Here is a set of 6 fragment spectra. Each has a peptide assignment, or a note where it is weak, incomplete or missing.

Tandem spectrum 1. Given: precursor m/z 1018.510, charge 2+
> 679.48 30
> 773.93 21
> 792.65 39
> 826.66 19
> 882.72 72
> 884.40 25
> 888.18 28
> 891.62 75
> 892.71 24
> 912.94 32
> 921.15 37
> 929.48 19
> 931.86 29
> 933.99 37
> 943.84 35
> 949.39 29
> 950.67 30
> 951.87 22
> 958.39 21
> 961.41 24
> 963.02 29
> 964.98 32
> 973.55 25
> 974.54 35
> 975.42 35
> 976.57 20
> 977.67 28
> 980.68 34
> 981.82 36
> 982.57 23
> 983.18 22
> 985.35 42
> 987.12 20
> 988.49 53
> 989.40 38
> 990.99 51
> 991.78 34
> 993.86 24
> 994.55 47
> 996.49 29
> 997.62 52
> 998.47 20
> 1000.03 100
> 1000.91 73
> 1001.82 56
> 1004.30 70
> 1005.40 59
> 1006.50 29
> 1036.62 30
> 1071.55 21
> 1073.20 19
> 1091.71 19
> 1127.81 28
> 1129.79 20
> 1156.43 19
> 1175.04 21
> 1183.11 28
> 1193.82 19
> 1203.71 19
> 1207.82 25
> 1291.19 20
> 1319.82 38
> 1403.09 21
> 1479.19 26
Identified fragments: 679.48 = y5, 792.65 = y6 +I, 891.62 = y7 +V, 1091.71 = y9 +TV, 1127.81 = b12-18, 892.71 = y7 isotope
Candidates, best first:
1. NTIASASQDGTVVIW(diox)TQGR (confidence 0.35)

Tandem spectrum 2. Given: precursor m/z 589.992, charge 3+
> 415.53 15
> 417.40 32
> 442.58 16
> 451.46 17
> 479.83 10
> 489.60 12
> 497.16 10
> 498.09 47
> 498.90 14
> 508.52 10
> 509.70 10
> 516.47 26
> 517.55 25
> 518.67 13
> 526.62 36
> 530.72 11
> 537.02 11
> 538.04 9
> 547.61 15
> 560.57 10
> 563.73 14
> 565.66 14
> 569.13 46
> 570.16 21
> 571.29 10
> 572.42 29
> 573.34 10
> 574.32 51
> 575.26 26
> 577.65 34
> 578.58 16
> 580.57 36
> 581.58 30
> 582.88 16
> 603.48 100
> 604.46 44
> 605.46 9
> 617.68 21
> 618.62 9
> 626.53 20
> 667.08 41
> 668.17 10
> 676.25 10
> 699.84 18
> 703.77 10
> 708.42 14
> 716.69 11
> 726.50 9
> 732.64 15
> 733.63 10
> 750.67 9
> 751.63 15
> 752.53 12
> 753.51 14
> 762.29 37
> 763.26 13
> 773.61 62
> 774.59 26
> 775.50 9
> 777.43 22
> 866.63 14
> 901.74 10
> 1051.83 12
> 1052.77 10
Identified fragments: 417.40 = y3 +IER, 516.47 = y4 +V, 603.48 = y5 +S, 716.69 = y6 +I, 773.61 = y7 +G, 901.74 = y8 +Q, 451.46 = y8^2, 530.72 = y10^2 +SA, 762.29 = y15^2, 708.42 = b7, 866.63 = b9 +SA, 498.09 = b10^2 +Q, 526.62 = b11^2 +G, 582.88 = b12^2 +I, 626.53 = b13^2 +S, 676.25 = b14^2 +V, 732.64 = b15^2 +I, 667.08 = b14-18^2, 604.46 = y5 isotope, 774.59 = y7 isotope
Candidates, best first:
1. LMLAHAASAQGISVIER isolated at M+1 (confidence 0.99)
Order not shown by the fragments: L1-M2, L3-A7, S8-A9, E16-R17

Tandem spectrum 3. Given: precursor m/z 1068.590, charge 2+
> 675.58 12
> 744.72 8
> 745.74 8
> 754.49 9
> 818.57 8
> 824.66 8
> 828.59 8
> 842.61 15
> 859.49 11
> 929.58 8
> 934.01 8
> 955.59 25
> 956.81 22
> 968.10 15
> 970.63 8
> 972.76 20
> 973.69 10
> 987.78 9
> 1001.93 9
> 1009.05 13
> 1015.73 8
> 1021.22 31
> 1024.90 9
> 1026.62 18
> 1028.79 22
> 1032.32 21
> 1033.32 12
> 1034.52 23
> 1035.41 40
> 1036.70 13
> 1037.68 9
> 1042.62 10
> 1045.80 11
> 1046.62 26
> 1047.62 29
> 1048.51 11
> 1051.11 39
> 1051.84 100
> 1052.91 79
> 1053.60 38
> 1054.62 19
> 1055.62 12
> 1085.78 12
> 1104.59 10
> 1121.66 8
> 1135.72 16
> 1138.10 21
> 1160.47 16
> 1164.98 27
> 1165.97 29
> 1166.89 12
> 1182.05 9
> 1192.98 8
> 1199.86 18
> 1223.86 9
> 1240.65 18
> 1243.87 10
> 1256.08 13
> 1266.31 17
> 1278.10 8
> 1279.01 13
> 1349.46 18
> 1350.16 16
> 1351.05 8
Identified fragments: nothing assigned
Candidates, best first: not identified

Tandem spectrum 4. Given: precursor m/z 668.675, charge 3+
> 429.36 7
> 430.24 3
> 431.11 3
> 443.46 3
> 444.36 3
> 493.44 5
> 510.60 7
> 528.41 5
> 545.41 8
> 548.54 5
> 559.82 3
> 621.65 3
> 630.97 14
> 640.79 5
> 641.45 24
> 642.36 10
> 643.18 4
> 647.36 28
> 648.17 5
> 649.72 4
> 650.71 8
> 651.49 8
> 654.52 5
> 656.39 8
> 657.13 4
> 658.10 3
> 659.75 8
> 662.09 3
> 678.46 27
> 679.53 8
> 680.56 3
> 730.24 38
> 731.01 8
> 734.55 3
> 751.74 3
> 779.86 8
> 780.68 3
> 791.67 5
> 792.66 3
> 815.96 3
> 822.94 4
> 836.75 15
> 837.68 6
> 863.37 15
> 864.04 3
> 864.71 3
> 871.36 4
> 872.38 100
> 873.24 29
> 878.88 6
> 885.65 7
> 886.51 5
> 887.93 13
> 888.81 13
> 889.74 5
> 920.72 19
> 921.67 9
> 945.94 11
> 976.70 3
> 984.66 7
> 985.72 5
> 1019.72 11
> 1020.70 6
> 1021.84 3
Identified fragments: 647.36 = y5, 734.55 = y6 +S, 863.37 = y7 +E, 1019.72 = y9 +VG, 730.24 = y13^2, 836.75 = y15^2 +NV, 872.38 = y16^2 +A, 945.94 = y17^2 +M(ox), 630.97 = y17^3, 545.41 = b5, 885.65 = b8 +PGW, 984.66 = b9 +V, 648.17 = y5 isotope, 985.72 = b9 isotope, 1020.70 = y9 isotope
Candidates, best first:
1. IM(ox)ANVPGWVVGESVYHTK isolated at M+1 (confidence 0.98)
Order not shown by the fragments: N4-V5, P6-W8, V10-G11, V14-K18

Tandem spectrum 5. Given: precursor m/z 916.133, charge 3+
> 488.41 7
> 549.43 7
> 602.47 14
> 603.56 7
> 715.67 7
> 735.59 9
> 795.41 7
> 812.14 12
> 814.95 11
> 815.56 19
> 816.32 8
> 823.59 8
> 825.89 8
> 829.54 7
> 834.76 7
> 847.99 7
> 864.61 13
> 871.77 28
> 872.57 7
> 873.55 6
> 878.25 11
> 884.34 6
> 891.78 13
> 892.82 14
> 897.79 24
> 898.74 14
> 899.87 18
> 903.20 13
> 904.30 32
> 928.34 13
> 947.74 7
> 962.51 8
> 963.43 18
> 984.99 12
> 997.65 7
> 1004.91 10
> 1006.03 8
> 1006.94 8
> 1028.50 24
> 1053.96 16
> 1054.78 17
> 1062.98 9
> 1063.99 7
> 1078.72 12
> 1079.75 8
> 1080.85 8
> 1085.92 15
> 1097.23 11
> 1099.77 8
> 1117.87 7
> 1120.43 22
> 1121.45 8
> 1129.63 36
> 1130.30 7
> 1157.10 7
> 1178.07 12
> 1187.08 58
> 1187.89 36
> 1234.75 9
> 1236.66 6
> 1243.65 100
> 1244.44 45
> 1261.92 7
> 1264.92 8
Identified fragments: 549.43 = y5, 735.59 = y7 +AD, 864.61 = y8 +E, 963.43 = y9 +V, 1078.72 = y10 +D, 1264.92 = y12 +SV, 815.56 = y15^2 +N(deam)LH, 1129.63 = y21^2, 1187.08 = y22^2 +D, 1243.65 = y23^2 +L, 891.78 = b8, 1004.91 = b9 +L, 1117.87 = b10 +L, 892.82 = b16^2, 1006.94 = b18^2 +VE, 997.65 = b18-18^2, 1006.03 = b9 isotope, 1079.75 = y10 isotope
Candidates, best first:
1. LFLDSDSLLLN(deam)LHSVDVEADAMATR (confidence 0.90)
Order not shown by the fragments: L1-F2, S5-L8, N11-H13, S14-V15, A19-D20, A21-R25

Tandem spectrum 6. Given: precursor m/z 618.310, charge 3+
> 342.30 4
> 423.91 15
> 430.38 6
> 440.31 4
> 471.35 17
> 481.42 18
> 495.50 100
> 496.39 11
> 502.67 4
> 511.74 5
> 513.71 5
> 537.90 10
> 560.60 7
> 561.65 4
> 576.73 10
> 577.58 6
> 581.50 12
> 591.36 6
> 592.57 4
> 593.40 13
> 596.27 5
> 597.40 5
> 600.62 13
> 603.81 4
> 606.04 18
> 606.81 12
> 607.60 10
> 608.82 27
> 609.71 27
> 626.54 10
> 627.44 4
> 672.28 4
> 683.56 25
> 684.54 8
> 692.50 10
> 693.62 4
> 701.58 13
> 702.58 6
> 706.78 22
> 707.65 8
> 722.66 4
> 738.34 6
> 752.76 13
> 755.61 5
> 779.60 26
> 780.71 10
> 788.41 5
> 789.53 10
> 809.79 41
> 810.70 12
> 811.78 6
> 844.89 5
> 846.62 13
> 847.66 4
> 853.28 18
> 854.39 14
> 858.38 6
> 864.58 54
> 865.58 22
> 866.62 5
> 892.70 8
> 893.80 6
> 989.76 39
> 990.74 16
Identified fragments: 593.40 = y4, 692.50 = y5 +V, 779.60 = y6 +S, 892.70 = y7 +I, 989.76 = y8 +P, 495.50 = y8^2, 701.58 = b6, 864.58 = b7 +Y, 481.42 = b8^2 +P, 537.90 = b9^2 +I, 581.50 = b10^2 +S, 789.53 = b13^2 +VW(diox)V, 683.56 = b6-18, 423.91 = b7-18^2, 684.54 = b6-18 isotope, 693.62 = y5 isotope, 702.58 = b6 isotope, 780.71 = y6 isotope, 865.58 = b7 isotope, 990.74 = y8 isotope
Candidates, best first:
1. HSEFISYPISVW(diox)VEK (confidence 0.85)
Order not shown by the fragments: H1-S6, W12-V13, E14-K15

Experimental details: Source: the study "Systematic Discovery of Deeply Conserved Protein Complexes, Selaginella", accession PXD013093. Species sampled: Selaginella moellendorffii. Cleaved with trypsin. The instrument used was Orbitrap Fusion Lumos. Fragments were measured at unit resolution, so match them within 0.5 m/z.